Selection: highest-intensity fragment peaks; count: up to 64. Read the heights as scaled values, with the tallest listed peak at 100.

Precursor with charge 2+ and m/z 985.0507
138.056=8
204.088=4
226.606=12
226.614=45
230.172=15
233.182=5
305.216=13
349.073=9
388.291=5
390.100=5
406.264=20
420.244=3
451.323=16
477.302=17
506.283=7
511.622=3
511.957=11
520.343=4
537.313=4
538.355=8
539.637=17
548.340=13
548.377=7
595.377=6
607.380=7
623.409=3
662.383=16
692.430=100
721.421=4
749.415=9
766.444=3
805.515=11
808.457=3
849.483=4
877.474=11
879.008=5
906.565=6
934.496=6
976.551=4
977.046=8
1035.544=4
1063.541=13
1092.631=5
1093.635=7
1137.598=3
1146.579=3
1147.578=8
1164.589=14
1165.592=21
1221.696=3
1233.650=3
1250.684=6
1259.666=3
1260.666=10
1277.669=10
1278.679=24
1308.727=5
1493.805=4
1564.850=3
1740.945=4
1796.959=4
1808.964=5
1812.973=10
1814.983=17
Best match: (tmtpro)-TAANSQGETLPGSK(tmtpro) - 99%
PTMs: a TMTpro tag on the N-terminus and a TMTpro tag on K14
Chemical formula: C71[13C]14H143N19[15N]4O29
Calculated monoisotopic mass: 1968.0773 Da
Matched intensity: 49%
Bond coverage: 13 of 13
Protein: Armadillo repeat containing, X-linked 4 (Armcx4, E9PWM3)
Order not shown by the fragments: none
Matched peaks:
138.056=8 ?
204.088=4 ?
226.606=12 ?
226.614=45 ?
230.172=15 ?
233.182=5 ?
305.216=13 cleaved tag
349.073=9 ?
388.291=5 ?
390.100=5 ?
406.264=20 b1
420.244=3 ?
451.323=16 y1
477.302=17 b2
506.283=7 ?
511.622=3 ?
511.957=11 ?
520.343=4 a3
537.313=4 ?
538.355=8 y2
539.637=17 ?
548.340=13 b3
548.377=7 ?
595.377=6 y3
607.380=7 ?
623.409=3 ?
662.383=16 b4
692.430=100 y4
721.421=4 a5
749.415=9 b5
766.444=3 ?
805.515=11 y5
808.457=3 ?
849.483=4 a6
877.474=11 b6
879.008=5 ?
906.565=6 y6
934.496=6 b7
976.551=4 ?
977.046=8 ?
1035.544=4 a8
1063.541=13 b8
1092.631=5 y8
1093.635=7 ?
1137.598=3 ?
1146.579=3 b9-H2O
1147.578=8 ?
1164.589=14 b9
1165.592=21 ?
1221.696=3 ?
1233.650=3 ?
1250.684=6 ?
1259.666=3 b10-H2O
1260.666=10 ?
1277.669=10 b10
1278.679=24 ?
1308.727=5 ?
1493.805=4 ?
1564.850=3 ?
1740.945=4 ?
1796.959=4 ?
1808.964=5 ?
1812.973=10 ?
1814.983=17 ?

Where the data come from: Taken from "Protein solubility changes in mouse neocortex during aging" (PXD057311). The sample derives from Mus musculus. Experimental condition: run type: fraction series; material: neocortex; fraction: basic pH fraction 64. Protease for the digest: trypsin. The instrument in this experiment was Orbitrap Exploris 480; ions were fragmented by HCD.